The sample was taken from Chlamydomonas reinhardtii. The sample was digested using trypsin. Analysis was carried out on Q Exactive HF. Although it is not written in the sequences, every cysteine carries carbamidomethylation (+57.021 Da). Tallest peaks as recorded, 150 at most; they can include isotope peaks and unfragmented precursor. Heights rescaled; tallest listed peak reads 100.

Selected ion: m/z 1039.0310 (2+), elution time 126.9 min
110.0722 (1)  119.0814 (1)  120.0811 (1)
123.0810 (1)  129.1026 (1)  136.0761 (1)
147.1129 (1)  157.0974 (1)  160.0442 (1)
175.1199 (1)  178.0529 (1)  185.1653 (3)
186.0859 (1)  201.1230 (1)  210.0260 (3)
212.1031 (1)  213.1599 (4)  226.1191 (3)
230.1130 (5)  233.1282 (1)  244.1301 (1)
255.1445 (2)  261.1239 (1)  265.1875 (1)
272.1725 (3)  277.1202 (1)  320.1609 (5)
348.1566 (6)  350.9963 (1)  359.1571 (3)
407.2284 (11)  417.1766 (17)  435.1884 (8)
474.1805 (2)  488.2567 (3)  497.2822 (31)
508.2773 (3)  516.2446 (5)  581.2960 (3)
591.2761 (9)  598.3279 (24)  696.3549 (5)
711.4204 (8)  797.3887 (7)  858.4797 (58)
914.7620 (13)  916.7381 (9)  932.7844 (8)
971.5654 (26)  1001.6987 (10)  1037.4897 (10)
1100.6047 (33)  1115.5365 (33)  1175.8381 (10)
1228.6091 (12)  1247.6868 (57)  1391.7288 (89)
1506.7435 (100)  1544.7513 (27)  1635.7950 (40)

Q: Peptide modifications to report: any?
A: No, none.

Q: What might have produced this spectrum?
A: LVTQEDGSFEIFLTPQPR (99%)

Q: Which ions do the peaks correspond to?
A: 120.0811 [F immonium], 175.1199 [y1], 185.1653 [a2], 201.1230 [VT internal], 212.1031 [TQ-18 internal], 213.1599 [b2], 226.1191 [PQ internal], 230.1130 [TQ internal], 255.1445 [y2-17], 272.1725 [y2], 277.1202 [FE internal], 359.1571 [TQE internal], 474.1805 [TQED internal], 497.2822 [y4], 581.2960 [y5-17], 598.3279 [y5], 711.4204 [y6], 858.4797 [y7], 971.5654 [y8], 1100.6047 [y9], 1247.6868 [y10], 1391.7288 [y12], 1506.7435 [y13], 1635.7950 [y14]